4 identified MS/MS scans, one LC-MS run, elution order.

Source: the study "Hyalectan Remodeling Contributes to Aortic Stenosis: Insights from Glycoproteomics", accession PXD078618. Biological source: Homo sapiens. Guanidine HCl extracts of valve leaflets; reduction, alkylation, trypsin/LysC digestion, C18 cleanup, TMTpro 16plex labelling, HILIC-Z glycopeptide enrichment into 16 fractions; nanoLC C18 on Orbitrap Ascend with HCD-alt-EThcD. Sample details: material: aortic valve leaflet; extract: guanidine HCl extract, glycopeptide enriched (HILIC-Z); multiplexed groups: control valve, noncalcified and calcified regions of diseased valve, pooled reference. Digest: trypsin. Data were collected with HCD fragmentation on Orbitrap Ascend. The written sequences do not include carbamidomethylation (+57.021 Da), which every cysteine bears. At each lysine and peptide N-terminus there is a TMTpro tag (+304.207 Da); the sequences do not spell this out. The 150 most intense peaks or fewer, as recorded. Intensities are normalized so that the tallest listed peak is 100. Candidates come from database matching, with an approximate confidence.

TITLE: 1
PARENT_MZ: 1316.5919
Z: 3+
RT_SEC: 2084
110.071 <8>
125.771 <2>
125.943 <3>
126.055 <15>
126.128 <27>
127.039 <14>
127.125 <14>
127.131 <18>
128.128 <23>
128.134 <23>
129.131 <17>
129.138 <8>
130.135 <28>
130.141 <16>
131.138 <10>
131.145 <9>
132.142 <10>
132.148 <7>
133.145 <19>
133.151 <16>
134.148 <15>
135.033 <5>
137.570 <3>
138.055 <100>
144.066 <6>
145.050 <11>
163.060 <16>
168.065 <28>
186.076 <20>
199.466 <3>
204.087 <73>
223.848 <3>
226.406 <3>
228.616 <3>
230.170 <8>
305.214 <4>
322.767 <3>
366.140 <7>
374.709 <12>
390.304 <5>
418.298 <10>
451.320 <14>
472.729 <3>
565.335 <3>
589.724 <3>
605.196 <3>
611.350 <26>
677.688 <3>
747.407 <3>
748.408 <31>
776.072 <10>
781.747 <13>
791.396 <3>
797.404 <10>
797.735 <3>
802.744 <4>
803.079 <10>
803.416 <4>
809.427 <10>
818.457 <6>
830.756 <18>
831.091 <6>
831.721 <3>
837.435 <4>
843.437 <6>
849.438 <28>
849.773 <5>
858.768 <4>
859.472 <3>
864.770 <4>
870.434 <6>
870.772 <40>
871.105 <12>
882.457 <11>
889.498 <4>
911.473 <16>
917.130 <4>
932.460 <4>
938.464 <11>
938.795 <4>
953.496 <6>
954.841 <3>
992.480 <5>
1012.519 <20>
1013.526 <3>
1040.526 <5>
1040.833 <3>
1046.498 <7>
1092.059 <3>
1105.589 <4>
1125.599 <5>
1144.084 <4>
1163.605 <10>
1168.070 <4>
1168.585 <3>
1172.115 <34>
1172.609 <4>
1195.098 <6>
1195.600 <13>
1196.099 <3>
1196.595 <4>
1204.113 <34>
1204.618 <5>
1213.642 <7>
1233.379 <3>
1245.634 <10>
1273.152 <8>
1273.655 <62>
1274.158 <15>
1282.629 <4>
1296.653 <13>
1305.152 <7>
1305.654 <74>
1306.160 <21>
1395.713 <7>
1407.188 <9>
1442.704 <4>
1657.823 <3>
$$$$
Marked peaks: 451.320 -> y1 +K; 611.350 -> y2 +C; 748.408 -> y3 +H; 374.709 -> y3^2; 911.473 -> y4 +Y; 1012.519 -> y5 +T; 1125.599 -> y6 +I; 418.298 -> b1 +L; 565.335 -> b2 +M(ox); 882.457 -> b5 +STE; 953.496 -> b6 +A; 1040.526 -> b7 +S; 1282.629 -> b9 +QN; 1395.713 -> b10 +I; 818.457 -> b5-64; 889.498 -> b6-64; 390.304 -> a1; 138.055 -> ox HexNAc fragment; 144.066 -> ox HexNAc fragment; 168.065 -> ox HexNAc-2H2O; 186.076 -> ox HexNAc-H2O; 204.087 -> ox HexNAc; 366.140 -> ox HexHexNAc; 803.079 -> Y0^3; 870.772 -> Y1^3; 938.464 -> Y2^3; 992.480 -> Y3^3; 1046.498 -> Y4^3; 1204.113 -> Y0^2; 1305.654 -> Y1^2; 1407.188 -> Y2^2; 110.071 -> imm. H; 305.214 -> whole tag; 126.128 -> tag reporter; 127.125 -> tag reporter; 127.131 -> tag reporter; 128.128 -> tag reporter; 128.134 -> tag reporter; 129.131 -> tag reporter; 129.138 -> tag reporter; 130.135 -> tag reporter; 130.141 -> tag reporter; 131.138 -> tag reporter; 131.145 -> tag reporter; 132.142 -> tag reporter; 132.148 -> tag reporter; 133.145 -> tag reporter; 133.151 -> tag reporter; 134.148 -> tag reporter; 803.416 -> Y0^3+i; 871.105 -> Y1^3+i; 938.795 -> Y2^3+i; 1013.526 -> y5+i; 1204.618 -> Y0^2+i; 1306.160 -> Y1^2+i
Candidate peptides: {"LM(ox)STEASQN(HexNAc2Hex7)ITYHCK": 0.90}
From protein: Collagen alpha-1(I) chain (COL1A1, P02452)

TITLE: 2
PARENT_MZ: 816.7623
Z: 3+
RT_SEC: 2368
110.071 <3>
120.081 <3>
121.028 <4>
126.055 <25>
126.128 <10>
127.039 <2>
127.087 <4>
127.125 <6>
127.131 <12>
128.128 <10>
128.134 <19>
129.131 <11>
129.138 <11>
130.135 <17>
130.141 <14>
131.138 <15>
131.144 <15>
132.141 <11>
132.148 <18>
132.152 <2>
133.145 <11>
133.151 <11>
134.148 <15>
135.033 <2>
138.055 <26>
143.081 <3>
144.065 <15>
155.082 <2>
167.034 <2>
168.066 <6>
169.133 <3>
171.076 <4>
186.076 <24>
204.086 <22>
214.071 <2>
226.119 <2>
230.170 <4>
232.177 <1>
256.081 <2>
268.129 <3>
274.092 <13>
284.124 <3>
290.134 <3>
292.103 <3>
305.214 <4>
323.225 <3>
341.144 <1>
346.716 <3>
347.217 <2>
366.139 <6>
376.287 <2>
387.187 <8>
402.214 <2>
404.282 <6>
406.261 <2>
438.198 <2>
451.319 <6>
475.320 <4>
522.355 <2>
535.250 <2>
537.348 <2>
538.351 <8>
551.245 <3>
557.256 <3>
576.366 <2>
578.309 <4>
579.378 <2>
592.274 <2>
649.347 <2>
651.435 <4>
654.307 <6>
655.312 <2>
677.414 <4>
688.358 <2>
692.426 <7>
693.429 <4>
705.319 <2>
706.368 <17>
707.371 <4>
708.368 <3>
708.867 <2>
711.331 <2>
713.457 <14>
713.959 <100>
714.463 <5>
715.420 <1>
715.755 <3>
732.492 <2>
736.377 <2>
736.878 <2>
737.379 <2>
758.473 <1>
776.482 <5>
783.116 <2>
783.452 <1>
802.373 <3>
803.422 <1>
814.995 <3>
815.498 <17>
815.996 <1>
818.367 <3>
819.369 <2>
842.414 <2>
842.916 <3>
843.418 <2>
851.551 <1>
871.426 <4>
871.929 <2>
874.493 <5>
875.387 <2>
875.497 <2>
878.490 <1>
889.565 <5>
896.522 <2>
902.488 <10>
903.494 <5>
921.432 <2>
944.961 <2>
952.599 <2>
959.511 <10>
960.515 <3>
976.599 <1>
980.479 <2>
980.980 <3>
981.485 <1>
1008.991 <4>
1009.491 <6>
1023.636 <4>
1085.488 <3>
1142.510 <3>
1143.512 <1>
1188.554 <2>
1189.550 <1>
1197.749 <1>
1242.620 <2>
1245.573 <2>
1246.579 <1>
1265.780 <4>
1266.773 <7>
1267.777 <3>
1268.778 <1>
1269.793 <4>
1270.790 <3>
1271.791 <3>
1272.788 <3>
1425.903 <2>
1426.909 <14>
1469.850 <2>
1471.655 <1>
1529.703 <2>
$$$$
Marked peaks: 451.319 -> y1 +K; 538.351 -> y2 +S; 651.435 -> y3 +I; 851.551 -> y5 +TV; 952.599 -> y6 +T; 1023.636 -> y7 +A; 404.282 -> b1 +V; 475.320 -> b2 +A; 576.366 -> b3 +T; 677.414 -> b4 +T; 776.482 -> b5 +V; 889.565 -> b6 +I; 976.599 -> b7 +S; 732.492 -> y4-18; 376.287 -> a1; 138.055 -> ox HexNAc fragment; 144.065 -> ox HexNAc fragment; 168.066 -> ox HexNAc-2H2O; 186.076 -> ox HexNAc-H2O; 204.086 -> ox HexNAc; 274.092 -> ox NeuAc-H2O; 292.103 -> ox NeuAc; 366.139 -> ox HexHexNAc; 713.959 -> Y0^2; 1426.909 -> Y0; 305.214 -> whole tag; 126.128 -> tag reporter; 127.125 -> tag reporter; 127.131 -> tag reporter; 128.128 -> tag reporter; 128.134 -> tag reporter; 129.131 -> tag reporter; 129.138 -> tag reporter; 130.135 -> tag reporter; 130.141 -> tag reporter; 131.138 -> tag reporter; 131.144 -> tag reporter; 132.141 -> tag reporter; 132.148 -> tag reporter; 132.152 -> tag reporter; 133.145 -> tag reporter; 133.151 -> tag reporter; 134.148 -> tag reporter; 714.463 -> Y0^2+i
Candidate peptides: {"VATTVISK with O-linked sugar of composition HexNAc2Hex2NeuAc1 (+1021.360 Da) (unlocalised)": 0.90}

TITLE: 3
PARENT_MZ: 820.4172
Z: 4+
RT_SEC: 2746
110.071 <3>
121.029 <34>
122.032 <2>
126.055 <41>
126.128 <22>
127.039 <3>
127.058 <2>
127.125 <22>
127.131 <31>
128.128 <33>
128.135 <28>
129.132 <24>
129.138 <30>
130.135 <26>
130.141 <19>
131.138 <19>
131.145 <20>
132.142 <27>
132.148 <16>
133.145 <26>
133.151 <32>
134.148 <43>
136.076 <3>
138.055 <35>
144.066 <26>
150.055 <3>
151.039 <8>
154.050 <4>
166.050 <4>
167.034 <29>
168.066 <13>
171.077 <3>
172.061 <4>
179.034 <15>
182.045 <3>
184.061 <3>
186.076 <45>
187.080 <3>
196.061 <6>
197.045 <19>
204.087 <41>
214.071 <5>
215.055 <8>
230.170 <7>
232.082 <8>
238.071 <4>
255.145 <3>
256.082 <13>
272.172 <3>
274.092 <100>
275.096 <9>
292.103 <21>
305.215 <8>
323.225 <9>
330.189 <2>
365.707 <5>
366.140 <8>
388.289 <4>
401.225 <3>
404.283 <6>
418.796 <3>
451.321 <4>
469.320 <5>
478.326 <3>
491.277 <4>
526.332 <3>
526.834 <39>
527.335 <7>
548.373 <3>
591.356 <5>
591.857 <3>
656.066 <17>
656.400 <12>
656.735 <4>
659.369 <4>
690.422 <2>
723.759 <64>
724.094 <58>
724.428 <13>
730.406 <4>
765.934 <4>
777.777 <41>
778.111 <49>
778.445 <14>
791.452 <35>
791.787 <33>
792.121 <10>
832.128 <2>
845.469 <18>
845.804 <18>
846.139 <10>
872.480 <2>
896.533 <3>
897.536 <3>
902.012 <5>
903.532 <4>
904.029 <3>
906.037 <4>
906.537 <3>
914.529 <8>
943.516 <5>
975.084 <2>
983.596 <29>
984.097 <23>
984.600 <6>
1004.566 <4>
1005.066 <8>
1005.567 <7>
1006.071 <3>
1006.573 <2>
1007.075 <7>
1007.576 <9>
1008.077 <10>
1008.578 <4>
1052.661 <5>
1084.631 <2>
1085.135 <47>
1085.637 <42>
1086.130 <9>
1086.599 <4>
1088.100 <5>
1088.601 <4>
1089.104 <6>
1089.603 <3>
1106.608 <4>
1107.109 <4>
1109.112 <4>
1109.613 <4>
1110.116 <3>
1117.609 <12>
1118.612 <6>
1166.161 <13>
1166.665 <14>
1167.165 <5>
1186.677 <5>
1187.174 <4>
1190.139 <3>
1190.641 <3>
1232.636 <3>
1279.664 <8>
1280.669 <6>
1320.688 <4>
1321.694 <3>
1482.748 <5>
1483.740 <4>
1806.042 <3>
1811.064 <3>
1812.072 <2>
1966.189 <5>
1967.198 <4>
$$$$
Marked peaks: 272.172 -> y2 +PR; 914.529 -> y8; 404.283 -> b1 +V; 418.796 -> b2^2 +K; 469.320 -> b3^2 +T; 1052.661 -> b4 +D; 526.834 -> b4^2; 591.356 -> b5^2 +E; 690.422 -> b7^2 +VV; 896.533 -> b11^2; 255.145 -> y2-17; 138.055 -> ox HexNAc fragment; 144.066 -> ox HexNAc fragment; 168.066 -> ox HexNAc-2H2O; 186.076 -> ox HexNAc-H2O; 204.087 -> ox HexNAc; 274.092 -> ox NeuAc-H2O; 292.103 -> ox NeuAc; 366.140 -> ox HexHexNAc; 656.066 -> Y0^3; 723.759 -> Y1^3; 983.596 -> Y0^2; 1085.135 -> Y1^2; 1966.189 -> Y0; 305.215 -> whole tag; 126.128 -> tag reporter; 127.125 -> tag reporter; 127.131 -> tag reporter; 128.128 -> tag reporter; 128.135 -> tag reporter; 129.132 -> tag reporter; 129.138 -> tag reporter; 130.135 -> tag reporter; 130.141 -> tag reporter; 131.138 -> tag reporter; 131.145 -> tag reporter; 132.142 -> tag reporter; 132.148 -> tag reporter; 133.145 -> tag reporter; 133.151 -> tag reporter; 134.148 -> tag reporter; 187.080 -> ox HexNAc-H2O+i; 275.096 -> ox NeuAc-H2O+i; 527.335 -> b4^2+i; 591.857 -> b5^2+i; 656.400 -> Y0^3+i; 656.735 -> Y0^3+2i; 724.094 -> Y1^3+i; 724.428 -> Y1^3+2i; 984.097 -> Y0^2+i; 984.600 -> Y0^2+2i; 1085.637 -> Y1^2+i; 1086.130 -> Y1^2+2i; 1967.198 -> Y0+i
Candidate peptides: {"VKTDEVVTLTPR + O-linked sugar of composition HexNAc2Hex2NeuAc2 (+1312.455 Da) (site open)": 0.90}

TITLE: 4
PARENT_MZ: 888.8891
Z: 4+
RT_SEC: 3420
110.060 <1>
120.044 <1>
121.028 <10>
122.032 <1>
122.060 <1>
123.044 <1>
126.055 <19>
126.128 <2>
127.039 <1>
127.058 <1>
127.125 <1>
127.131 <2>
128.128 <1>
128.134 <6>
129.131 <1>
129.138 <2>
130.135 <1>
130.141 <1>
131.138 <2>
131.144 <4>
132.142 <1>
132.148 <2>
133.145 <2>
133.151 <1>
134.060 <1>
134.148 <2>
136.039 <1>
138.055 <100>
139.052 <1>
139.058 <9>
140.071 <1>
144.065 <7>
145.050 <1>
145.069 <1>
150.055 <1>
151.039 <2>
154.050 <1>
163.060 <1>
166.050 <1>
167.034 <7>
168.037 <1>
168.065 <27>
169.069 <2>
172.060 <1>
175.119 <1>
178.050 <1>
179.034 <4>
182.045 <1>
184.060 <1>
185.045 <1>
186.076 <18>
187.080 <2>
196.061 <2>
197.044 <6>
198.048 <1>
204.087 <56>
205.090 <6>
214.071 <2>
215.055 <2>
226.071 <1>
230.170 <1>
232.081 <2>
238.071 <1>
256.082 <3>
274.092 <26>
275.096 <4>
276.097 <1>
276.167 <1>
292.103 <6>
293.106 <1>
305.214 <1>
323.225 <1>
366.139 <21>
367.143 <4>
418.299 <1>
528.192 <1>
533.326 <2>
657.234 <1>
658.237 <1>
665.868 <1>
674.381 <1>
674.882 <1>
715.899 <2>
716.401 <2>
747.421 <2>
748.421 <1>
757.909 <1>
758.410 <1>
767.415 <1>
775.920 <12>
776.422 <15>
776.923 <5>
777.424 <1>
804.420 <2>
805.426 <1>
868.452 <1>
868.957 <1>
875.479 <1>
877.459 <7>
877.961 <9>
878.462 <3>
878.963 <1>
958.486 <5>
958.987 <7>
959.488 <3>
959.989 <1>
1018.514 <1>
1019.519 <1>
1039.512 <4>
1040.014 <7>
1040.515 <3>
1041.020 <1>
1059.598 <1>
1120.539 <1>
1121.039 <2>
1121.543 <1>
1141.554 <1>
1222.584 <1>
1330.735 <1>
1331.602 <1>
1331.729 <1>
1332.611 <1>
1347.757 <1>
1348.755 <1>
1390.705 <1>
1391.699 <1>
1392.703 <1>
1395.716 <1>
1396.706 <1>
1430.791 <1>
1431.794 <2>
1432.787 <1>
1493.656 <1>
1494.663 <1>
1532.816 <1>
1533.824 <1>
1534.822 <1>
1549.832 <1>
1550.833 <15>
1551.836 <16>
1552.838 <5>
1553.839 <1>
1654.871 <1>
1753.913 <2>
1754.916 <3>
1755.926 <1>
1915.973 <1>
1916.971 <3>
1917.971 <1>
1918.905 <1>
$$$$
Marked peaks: 175.119 -> y1 +R; 533.326 -> b2 +LD; 747.421 -> b4 +VD; 138.055 -> ox HexNAc fragment; 144.065 -> ox HexNAc fragment; 168.065 -> ox HexNAc-2H2O; 186.076 -> ox HexNAc-H2O; 204.087 -> ox HexNAc; 274.092 -> ox NeuAc-H2O; 292.103 -> ox NeuAc; 366.139 -> ox HexHexNAc; 657.234 -> ox HexHexNAcNeuAc; 775.920 -> Y1^2; 877.459 -> Y2^2; 958.486 -> Y3^2; 1039.512 -> Y4^2; 1550.833 -> Y1; 1753.913 -> Y2; 1915.973 -> Y3; 305.214 -> whole tag; 126.128 -> tag reporter; 127.125 -> tag reporter; 127.131 -> tag reporter; 128.128 -> tag reporter; 128.134 -> tag reporter; 129.131 -> tag reporter; 129.138 -> tag reporter; 130.135 -> tag reporter; 130.141 -> tag reporter; 131.138 -> tag reporter; 131.144 -> tag reporter; 132.142 -> tag reporter; 132.148 -> tag reporter; 133.145 -> tag reporter; 133.151 -> tag reporter; 134.148 -> tag reporter; 139.058 -> ox HexNAc fragment+i; 145.069 -> ox HexNAc fragment+i; 169.069 -> ox HexNAc-2H2O+i; 187.080 -> ox HexNAc-H2O+i; 205.090 -> ox HexNAc+i; 275.096 -> ox NeuAc-H2O+i; 276.097 -> ox NeuAc-H2O+2i; 293.106 -> ox NeuAc+i; 367.143 -> ox HexHexNAc+i; 658.237 -> ox HexHexNAcNeuAc+i; 748.421 -> b4+i; 776.422 -> Y1^2+i; 776.923 -> Y1^2+2i; 777.424 -> Y1^2+3i; 877.961 -> Y2^2+i; 878.462 -> Y2^2+2i; 878.963 -> Y2^2+3i; 958.987 -> Y3^2+i; 959.488 -> Y3^2+2i; 959.989 -> Y3^2+3i; 1040.014 -> Y4^2+i; 1040.515 -> Y4^2+2i; 1041.020 -> Y4^2+3i; 1551.836 -> Y1+i; 1552.838 -> Y1+2i; 1553.839 -> Y1+3i; 1754.916 -> Y2+i; 1755.926 -> Y2+2i
Candidate peptides: {"LDVDQALN(HexNAc4Hex5NeuAc2)R": 0.90}
From protein: Sex hormone-binding globulin (SHBG, P04278)